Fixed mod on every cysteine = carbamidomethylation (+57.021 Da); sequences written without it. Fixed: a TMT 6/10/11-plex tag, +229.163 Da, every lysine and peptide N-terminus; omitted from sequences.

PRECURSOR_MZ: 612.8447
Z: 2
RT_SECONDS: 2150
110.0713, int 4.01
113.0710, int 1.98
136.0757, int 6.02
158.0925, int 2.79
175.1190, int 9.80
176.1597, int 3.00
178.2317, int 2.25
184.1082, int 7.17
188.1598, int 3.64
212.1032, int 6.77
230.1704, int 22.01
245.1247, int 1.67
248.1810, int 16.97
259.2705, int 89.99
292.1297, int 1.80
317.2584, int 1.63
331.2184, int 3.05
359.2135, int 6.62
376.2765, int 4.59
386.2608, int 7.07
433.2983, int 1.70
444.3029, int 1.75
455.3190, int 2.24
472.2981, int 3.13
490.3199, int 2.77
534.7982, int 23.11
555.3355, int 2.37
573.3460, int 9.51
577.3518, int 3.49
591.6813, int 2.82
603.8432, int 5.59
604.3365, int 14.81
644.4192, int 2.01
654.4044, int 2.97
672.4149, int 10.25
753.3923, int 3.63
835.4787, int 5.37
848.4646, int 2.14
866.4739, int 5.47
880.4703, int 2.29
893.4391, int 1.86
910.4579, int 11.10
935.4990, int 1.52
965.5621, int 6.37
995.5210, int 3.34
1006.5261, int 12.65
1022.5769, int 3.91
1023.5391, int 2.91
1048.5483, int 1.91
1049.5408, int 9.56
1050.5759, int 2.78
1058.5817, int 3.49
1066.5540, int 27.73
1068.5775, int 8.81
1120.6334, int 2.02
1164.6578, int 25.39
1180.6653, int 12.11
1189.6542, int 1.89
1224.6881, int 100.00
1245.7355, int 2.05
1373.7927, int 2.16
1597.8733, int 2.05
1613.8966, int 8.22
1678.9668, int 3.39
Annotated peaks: 175.1190 -> y1, 753.3923 -> y6, 866.4739 -> y7, 359.2135 -> b1, 472.2981 -> b2, 573.3460 -> b3, 672.4149 -> b4, 835.4787 -> b5, 1050.5759 -> b7, 158.0925 -> y1-NH3, 245.1247 -> y2-NH3, 848.4646 -> y7-H2O, 555.3355 -> b3-H2O, 654.4044 -> b4-H2O, 331.2184 -> a1, 444.3029 -> a2, 644.4192 -> a4, 1022.5769 -> a7, 603.8432 -> precursor-H2O 2+, 604.3365 -> precursor-NH3 2+, 1224.6881 -> precursor, 136.0757 -> Imm-Y, 230.1704 -> intact tag
Assignment: EITVYQSR
Chance of being right: 99%
PTMs: only the fixed ones
Formula: C51[13C]4H90N13[15N]O17
Monoisotopic mass: 1223.6713 Da
Explained intensity: 40%
Cleavages seen: 6 of 7
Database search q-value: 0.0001
Species: Bacillus subtilis
Order not fixed by the main ion series: Q6-S7

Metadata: The origin of the sample is Bacillus subtilis PY79. The sample: strain: PY79; material: mature spores; extract: high pH reversed-phase peptide fraction; fraction: 5. Proteins were subjected to digestion with trypsin. Data were collected on Orbitrap Fusion.